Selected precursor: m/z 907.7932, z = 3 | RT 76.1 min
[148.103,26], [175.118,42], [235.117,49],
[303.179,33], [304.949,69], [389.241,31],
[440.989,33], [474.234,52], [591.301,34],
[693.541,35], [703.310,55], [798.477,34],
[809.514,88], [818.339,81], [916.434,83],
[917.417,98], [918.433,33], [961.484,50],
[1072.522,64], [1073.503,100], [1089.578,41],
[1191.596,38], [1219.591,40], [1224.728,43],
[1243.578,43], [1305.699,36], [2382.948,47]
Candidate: SGGGSPTVHIGPTAFLGLGVVDNNGNGAR, probable, 90%
Chemical formula: C116H185N37O39; Monoisotopic mass: 2720.3630 Da; Intensity explained: 26%; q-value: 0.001; Protein: Serine protease, putative (MT0133, L7N4F0); Residues: 255-283; Organism: Mycobacterium tuberculosis; Observed mass: 2720.358 Da
Peak assignments:
[148.103,26] ?, [175.118,42] y1, [235.117,49] ?,
[303.179,33] y3, [304.949,69] ?, [389.241,31] ?,
[440.989,33] ?, [474.234,52] y5, [591.301,34] ?,
[693.541,35] ?, [703.310,55] ?, [798.477,34] ?,
[809.514,88] ?, [818.339,81] ?, [916.434,83] y9,
[917.417,98] ?, [918.433,33] ?, [961.484,50] ?,
[1072.522,64] y11, [1073.503,100] ?, [1089.578,41] y22^2,
[1191.596,38] ?, [1219.591,40] b14, [1224.728,43] ?,
[1243.578,43] ?, [1305.699,36] ?, [2382.948,47] ?

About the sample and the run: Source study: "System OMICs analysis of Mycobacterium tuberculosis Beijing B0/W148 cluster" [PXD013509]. The analysed material came from Mycobacterium tuberculosis. Sample details: material: cells; medium: Middlebrook 7H9 with OADC; extract: whole-cell lysate, in-gel trypsin digest. Digested with trypsin. Tandem mass spectra were obtained on Q Exactive.